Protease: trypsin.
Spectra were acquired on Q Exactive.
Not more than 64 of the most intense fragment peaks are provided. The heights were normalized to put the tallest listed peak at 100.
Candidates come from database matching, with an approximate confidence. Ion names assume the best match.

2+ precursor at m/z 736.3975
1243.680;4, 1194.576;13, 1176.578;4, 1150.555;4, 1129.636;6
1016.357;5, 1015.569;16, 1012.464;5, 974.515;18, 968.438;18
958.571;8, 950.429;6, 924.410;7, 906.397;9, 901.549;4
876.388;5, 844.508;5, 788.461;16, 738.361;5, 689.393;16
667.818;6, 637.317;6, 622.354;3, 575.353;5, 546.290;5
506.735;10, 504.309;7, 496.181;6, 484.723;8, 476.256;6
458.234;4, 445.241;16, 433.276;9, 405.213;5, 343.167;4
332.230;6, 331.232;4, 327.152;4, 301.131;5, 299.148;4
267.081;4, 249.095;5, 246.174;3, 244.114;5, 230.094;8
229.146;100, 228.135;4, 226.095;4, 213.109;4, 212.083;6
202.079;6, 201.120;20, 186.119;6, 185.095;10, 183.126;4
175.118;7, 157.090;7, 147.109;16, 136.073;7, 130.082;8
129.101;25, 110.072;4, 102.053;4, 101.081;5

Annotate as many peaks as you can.
  332.230 y3 +GKK
  433.276 y4 +T
  504.309 y5 +A
  575.353 y6 +A
  689.393 y7 +N
  788.461 y8 +V
  901.549 y9 +L
  958.571 y10 +G
  1129.636 y12 +NG
  1243.680 y13 +N
  343.167 b3 +VEN
  201.120 a2
  228.135 GGL internal

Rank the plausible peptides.
VENNGGLVNAATGKK 99%

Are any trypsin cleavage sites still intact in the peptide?
The missed-cleavage count is 1, with no cut after K14.

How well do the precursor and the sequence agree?
Referenced to the computed m/z of 736.3968, the error is +0.9 ppm.

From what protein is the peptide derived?
101 kDa heat shock protein (LOC102577597, M1CAJ2), residues 861 to 875 (shared; other genes: 1).

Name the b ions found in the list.
b3.